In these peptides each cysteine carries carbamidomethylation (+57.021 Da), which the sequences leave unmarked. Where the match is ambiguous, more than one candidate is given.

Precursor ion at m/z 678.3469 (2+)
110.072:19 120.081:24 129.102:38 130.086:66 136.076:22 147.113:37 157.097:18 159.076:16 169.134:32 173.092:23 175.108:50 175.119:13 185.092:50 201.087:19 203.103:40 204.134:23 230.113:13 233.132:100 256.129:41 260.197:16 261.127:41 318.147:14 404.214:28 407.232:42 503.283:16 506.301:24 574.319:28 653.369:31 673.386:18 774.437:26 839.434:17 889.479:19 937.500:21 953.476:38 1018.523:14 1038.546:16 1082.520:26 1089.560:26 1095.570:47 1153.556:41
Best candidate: M[Oxidation]LGTYTVAVAEGK [near certain, 99%]
Modified residues: oxidation on M1 | Chemical formula: C59H98N14O20S | Calculated mass: 1354.6803 Da | Precursor error: -0.7 ppm | Matched intensity: 50% | Cleavages seen: 10 of 12 | Protein match: Alpha-2-macroglobulin-like protein 1 (A2ML1, A8K2U0) | Protein positions: 192-204 | Taxon: Homo sapiens | Order not shown by the fragments: M1-L2, A10-E11
What each peak is:
mz,ion
129.102,y1-H2O
130.086,y1-NH3
136.076,imm Y
147.113,y1
159.076,internal-GT
173.092,internal-AE-CO
201.087,internal-AE
204.134,y2
233.132,a2
261.127,b2
318.147,b3
404.214,y4
503.283,y5
574.319,y6
673.386,y7
774.437,y8
937.500,y9
1038.546,y10
1095.570,y11

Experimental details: Sample source (organism): Homo sapiens. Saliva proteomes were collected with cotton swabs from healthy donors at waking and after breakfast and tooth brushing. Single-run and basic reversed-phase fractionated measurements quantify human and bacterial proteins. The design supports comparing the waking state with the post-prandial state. Sample details: material: saliva; clinical group: healthy; fraction: 5. Precursor fragmentation: HCD.